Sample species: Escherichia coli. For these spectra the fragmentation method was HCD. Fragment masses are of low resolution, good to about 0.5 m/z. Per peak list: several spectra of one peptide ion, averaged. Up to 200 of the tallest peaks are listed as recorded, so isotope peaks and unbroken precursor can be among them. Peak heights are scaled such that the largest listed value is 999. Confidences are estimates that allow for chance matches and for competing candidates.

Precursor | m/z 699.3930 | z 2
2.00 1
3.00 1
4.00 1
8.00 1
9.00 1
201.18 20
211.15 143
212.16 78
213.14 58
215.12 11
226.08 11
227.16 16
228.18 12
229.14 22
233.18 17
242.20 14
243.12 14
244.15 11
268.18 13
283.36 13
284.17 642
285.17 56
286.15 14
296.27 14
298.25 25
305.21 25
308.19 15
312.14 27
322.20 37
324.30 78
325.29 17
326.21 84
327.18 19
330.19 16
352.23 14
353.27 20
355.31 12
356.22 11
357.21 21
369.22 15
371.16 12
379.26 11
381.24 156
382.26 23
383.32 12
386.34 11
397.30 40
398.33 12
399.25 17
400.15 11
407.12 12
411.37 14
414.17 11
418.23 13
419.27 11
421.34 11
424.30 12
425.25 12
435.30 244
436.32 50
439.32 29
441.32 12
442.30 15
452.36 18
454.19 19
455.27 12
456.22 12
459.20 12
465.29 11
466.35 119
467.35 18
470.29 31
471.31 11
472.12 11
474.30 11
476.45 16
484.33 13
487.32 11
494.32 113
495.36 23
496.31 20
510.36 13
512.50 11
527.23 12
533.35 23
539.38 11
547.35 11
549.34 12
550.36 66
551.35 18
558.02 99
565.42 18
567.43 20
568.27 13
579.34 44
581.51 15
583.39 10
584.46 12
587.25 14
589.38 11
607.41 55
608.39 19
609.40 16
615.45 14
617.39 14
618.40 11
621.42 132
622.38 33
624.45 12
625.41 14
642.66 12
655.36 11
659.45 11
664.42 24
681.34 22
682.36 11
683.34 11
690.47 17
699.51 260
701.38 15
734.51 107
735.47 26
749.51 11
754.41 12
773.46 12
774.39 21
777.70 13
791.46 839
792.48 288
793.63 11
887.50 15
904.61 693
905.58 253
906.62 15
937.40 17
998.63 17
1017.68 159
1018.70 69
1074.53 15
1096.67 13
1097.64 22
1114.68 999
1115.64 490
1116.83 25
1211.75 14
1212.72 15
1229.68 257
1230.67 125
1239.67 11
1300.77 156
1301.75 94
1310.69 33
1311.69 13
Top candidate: PADPILGLADLFR
Assignment confidence: 0.99
Other candidates: none
Theoretical neutral mass: 1396.7715 Da; Matched intensity: 74%; Bond coverage: 11 of 12; Organism: Escherichia coli; Order not fixed by the main ion series: F12-R13
Fragment ions: 322.20 (y2) | 435.30 (y3) | 550.36 (y4) | 621.42 (y5) | 734.51 (y6) | 791.46 (y7) | 904.61 (y8) | 1017.68 (y9) | 1114.68 (y10) | 558.02 (y10++) | 1229.68 (y11) | 1300.77 (y12) | 284.17 (b3) | 381.24 (b4) | 494.32 (b5) | 607.41 (b6) | 664.42 (b7) | 305.21 (y2-NH3) | 533.35 (y4-NH3) | 774.39 (y7-NH3) | 1097.64 (y10-NH3) | 466.35 (a5) | 579.34 (a6) | 382.26 (b4 iso1) | 436.32 (y3 iso1) | 495.36 (b5 iso1) | 551.35 (y4 iso1) | 608.39 (b6 iso1) | 622.38 (y5 iso1) | 735.47 (y6 iso1) | 792.48 (y7 iso1) | 905.58 (y8 iso1) | 1018.70 (y9 iso1) | 1115.64 (y10 iso1) | 1230.67 (y11 iso1) | 1301.75 (y12 iso1)